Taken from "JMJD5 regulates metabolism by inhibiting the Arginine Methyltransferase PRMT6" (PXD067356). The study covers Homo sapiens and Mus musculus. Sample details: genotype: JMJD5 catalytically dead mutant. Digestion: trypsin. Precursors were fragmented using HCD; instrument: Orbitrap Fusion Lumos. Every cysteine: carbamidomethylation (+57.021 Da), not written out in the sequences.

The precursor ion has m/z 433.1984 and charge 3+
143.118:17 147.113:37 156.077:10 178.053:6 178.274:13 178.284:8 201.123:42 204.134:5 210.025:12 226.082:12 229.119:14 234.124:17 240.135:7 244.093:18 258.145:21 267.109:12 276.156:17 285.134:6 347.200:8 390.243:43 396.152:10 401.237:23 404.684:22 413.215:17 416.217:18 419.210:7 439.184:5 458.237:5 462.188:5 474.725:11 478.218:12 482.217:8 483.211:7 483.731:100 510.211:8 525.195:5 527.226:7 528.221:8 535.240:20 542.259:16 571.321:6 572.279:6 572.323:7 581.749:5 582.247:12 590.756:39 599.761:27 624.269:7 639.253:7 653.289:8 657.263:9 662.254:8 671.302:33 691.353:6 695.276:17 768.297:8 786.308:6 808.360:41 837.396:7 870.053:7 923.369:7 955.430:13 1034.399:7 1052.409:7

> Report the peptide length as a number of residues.
It contains 10 residues.

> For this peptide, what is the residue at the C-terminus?
Lysine (K)

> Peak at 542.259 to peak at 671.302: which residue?
Observed difference: 129.043. Matching residue: glutamate (E). Residue mass: 129.043.

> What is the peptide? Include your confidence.
VENFHEEHEK
Match confidence: 99%
Runners-up: n/a

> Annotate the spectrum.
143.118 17 n/a
147.113 37 y1+
156.077 10 n/a
178.053 6 n/a
178.274 13 n/a
178.284 8 n/a
201.123 42 a2+
204.134 5 n/a
210.025 12 n/a
226.082 12 int. EN-H2O
229.119 14 b2+
234.124 17 n/a
240.135 7 n/a
244.093 18 int. EN
258.145 21 y2-H2O+
267.109 12 int. HE
276.156 17 y2+
285.134 6 int. FH
347.200 8 n/a
390.243 43 n/a
396.152 10 int. HEE
401.237 23 n/a
404.684 22 y6++
413.215 17 y3+
416.217 18 n/a
419.210 7 n/a
439.184 5 n/a
458.237 5 n/a
462.188 5 n/a
474.725 11 n/a
478.218 12 y7++
482.217 8 n/a
483.211 7 n/a
483.731 100 n/a
510.211 8 n/a
525.195 5 int. EEHE
527.226 7 n/a
528.221 8 int. ENFH
535.240 20 y8++
542.259 16 y4+
571.321 6 n/a
572.279 6 n/a
572.323 7 n/a
581.749 5 n/a
582.247 12 n/a
590.756 39 y9-H2O++
599.761 27 y9++
624.269 7 n/a
639.253 7 n/a
653.289 8 y5-H2O+
657.263 9 n/a
662.254 8 n/a
671.302 33 y5+
691.353 6 n/a
695.276 17 n/a
768.297 8 n/a
786.308 6 n/a
808.360 41 y6+
837.396 7 n/a
870.053 7 n/a
923.369 7 n/a
955.430 13 y7+
1034.399 7 n/a
1052.409 7 n/a